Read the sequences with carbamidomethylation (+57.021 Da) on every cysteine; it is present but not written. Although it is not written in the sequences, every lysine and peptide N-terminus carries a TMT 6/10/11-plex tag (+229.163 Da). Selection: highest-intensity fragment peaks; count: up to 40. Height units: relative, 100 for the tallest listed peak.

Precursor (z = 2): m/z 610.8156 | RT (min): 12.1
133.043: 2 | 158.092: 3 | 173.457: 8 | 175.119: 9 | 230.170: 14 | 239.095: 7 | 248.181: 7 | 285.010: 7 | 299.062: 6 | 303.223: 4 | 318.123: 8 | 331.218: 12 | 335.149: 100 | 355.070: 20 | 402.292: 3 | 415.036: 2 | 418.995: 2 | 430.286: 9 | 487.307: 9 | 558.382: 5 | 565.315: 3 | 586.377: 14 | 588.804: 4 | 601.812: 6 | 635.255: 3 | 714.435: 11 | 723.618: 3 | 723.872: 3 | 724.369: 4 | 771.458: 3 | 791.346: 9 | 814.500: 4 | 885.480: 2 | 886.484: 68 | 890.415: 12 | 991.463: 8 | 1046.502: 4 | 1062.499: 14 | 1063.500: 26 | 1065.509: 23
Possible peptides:
#1 TVGVQGDCR | 99%
Chemical formula: C46[13C]4H86N15[15N]O17S
Error: -1.3 ppm
Share of listed intensity explained: 66%
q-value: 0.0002
Protein: GMP synthase [glutamine-hydrolyzing] (GMPS, P49915)
Organism: Homo sapiens
Residues whose order the peaks leave open: none
Identified fragments: 133.043 (imm(C(cam))), 158.092 (y1-NH3), 175.119 (y1), 230.170 (cleaved tag), 303.223 (a1), 318.123 (y2-NH3), 331.218 (b1), 335.149 (y2), 402.292 (a2), 430.286 (b2), 487.307 (b3), 558.382 (a4), 586.377 (b4), 601.812 (prec-H2O^2), 635.255 (y5), 714.435 (b5), 771.458 (b6), 791.346 (y7), 886.484 (b7), 890.415 (y8)

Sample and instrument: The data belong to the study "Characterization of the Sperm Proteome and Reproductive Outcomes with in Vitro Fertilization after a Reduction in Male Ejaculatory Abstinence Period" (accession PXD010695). Taxon: Homo sapiens. Experimental condition: material: sperm from semen; clinical group: normal. Proteins were proteolysed with trypsin. Note that the data were acquired on Orbitrap Fusion with HCD fragmentation.